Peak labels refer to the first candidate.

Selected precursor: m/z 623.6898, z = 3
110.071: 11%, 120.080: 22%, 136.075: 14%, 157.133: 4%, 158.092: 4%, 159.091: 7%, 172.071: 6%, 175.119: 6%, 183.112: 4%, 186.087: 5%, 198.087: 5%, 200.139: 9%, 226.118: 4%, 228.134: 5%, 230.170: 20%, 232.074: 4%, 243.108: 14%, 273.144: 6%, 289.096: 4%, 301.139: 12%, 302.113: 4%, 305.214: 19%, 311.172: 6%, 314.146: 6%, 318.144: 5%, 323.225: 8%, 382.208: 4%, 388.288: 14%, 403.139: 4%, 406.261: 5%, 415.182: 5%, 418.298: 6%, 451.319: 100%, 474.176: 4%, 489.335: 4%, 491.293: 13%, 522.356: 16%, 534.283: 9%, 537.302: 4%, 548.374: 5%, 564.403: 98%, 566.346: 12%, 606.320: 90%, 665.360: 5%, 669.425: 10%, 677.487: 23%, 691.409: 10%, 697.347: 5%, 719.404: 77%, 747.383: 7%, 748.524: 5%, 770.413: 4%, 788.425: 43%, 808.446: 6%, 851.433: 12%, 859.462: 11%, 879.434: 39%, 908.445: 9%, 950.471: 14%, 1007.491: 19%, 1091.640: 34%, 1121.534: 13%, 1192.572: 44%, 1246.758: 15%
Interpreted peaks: 451.32 is y1 +K(tmtpro), 564.40 is y2 +L, 677.49 is y3 +I, 748.52 is y4 +A, 491.29 is b1 +(tmtpro)-W, 606.32 is b2 +D, 719.40 is b3 +I, 879.43 is b4 +C(cam), 950.47 is b5 +A, 1007.49 is b6 +G, 1121.53 is b7 +N, 1192.57 is b8 +A, 691.41 is a3, 158.09 is NA-CO internal, 172.07 is GN internal, 186.09 is NA internal, 232.07 is C(cam)A internal, 243.11 is AGN internal, 289.10 is C(cam)AG internal, 314.15 is AGNA internal, 403.14 is C(cam)AGN internal, 159.09 is imm(W), 305.21 is cleaved tag
Match: (tmtpro)-WDIC(cam)AGNAILK(tmtpro) (confidence 99%)
Elemental formula: C72[13C]14H139N17[15N]4O22S; Precursor mass error: +0.0 ppm; Share of listed intensity explained: 61%; Cleavages seen: 10 of 10; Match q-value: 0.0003; Source protein: Golgi-resident adenosine 3',5'-bisphosphate 3'-phosphatase (Bpnt2, Q80V26); Position in protein: 297-307; Order taken from the database: none

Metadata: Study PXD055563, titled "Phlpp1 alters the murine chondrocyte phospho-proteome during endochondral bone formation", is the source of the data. Sample origin: Mus musculus. Conditions of this sample: material: chondrocytes; extract: total protein (unenriched); fraction: 02. The digestion used trypsin. Instrument: Orbitrap Fusion Lumos.